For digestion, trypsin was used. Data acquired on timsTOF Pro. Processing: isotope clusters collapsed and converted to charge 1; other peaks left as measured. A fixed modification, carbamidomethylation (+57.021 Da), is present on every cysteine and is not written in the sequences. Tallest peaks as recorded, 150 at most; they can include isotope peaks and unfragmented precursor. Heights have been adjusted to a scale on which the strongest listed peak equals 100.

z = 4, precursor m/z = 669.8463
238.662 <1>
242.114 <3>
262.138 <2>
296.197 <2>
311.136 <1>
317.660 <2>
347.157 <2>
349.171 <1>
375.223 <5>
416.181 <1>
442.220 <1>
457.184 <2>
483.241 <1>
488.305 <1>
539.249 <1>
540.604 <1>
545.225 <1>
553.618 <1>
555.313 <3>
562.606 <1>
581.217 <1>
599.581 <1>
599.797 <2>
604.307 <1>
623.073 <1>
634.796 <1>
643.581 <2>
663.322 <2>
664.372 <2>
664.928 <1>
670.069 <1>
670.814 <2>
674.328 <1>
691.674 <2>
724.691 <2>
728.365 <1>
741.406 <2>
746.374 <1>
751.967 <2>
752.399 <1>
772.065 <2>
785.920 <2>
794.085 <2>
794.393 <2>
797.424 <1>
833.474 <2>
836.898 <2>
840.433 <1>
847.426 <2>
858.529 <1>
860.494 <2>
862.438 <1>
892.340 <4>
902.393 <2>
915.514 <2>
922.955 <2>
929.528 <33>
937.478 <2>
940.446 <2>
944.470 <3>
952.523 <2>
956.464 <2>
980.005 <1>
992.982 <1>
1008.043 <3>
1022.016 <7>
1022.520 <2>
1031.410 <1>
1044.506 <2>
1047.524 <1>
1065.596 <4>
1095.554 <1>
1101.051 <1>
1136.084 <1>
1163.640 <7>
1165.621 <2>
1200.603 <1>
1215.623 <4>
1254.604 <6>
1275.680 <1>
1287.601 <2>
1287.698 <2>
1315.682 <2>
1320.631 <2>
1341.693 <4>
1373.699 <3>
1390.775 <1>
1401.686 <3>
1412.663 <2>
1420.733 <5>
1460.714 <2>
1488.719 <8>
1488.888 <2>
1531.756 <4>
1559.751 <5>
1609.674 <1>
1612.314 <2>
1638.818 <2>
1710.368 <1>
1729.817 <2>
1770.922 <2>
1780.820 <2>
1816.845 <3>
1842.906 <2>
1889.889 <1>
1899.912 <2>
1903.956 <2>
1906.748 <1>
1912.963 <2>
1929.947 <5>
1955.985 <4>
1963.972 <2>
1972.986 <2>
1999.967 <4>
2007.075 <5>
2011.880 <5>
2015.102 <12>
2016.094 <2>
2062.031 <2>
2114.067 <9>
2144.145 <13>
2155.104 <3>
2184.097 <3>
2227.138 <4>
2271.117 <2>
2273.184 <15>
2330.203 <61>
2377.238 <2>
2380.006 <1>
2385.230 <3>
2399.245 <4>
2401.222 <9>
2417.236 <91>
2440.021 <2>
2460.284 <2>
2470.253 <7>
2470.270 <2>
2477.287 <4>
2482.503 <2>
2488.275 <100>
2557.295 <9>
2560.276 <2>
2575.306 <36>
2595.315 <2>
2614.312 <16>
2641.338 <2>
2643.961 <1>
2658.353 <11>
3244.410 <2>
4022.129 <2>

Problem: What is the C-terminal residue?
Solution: Lysine, symbol K.

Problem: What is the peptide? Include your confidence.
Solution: TSASGEEANSRPVVQPHPSGSLIIDK (99%)

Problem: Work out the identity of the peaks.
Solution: b3-18 = 242.114; y2 = 262.138; int(PVV) = 296.197; b4 = 347.157; y3 = 375.223; y4 = 488.305; int(PSGSLI) = 555.313; b13-18^2 = 634.796; y17^2 = 915.514; b18^2 = 922.955; y9 = 929.528; y11 = 1163.640; y23-17^2 = 1200.603; y13 = 1390.775; b17-18 = 1729.817; y19 = 2015.102; y19+i = 2016.094; y20 = 2144.145; y21 = 2273.184; y22 = 2330.203; y23-18 = 2399.245; y23 = 2417.236; y24-18 = 2470.270; y24 = 2488.275; y25-18 = 2557.295; y25 = 2575.306